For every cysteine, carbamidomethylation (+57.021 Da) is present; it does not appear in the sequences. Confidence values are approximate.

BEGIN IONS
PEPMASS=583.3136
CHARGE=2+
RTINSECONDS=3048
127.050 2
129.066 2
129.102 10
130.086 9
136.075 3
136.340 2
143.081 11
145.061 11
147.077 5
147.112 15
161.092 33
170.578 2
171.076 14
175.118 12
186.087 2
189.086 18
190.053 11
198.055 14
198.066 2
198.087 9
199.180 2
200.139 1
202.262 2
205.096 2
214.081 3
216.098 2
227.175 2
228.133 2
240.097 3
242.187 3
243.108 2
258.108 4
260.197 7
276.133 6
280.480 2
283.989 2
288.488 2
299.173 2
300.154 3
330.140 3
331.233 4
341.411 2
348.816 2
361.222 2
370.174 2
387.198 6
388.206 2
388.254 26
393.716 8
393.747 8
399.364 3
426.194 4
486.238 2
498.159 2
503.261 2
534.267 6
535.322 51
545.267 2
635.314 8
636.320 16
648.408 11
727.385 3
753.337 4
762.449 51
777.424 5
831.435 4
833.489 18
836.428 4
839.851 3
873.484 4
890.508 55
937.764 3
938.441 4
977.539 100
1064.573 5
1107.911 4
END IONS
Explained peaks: 147.112 = y1+ | 260.197 = y2+ | 331.233 = y3+ | 388.254 = y4+ | 535.322 = y5+ | 648.408 = y6+ | 762.449 = y7+ | 833.489 = y8+ | 890.508 = y9+ | 977.539 = y10+ | 1064.573 = y11+ | 189.086 = b2+ | 129.102 = y1-H2O+ | 130.086 = y1-NH3+ | 242.187 = y2-H2O+ | 873.484 = y9-NH3+ | 171.076 = b2-H2O+ | 258.108 = b3-H2O+ | 161.092 = a2+ | 127.050 = int SG-H2O | 129.066 = int GA | 145.061 = int SG | 186.087 = int AN | 198.087 = int SGA-H2O | 200.139 = int NI-CO | 205.096 = int FG | 216.098 = int SGA | 228.133 = int NI | 243.108 = int GAN | 276.133 = int FGA | 299.173 = int ANI | 330.140 = int SGAN
Possible sequences:
#1 TSSGANIFGALK (prob. 99%)
Mods: none
Precursor error: -1.1 ppm
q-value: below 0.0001
Stretches of unproven order: none

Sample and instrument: Organism: Schistosoma mansoni. The proteins underwent trypsin digestion. Spectra were acquired on Q Exactive HF.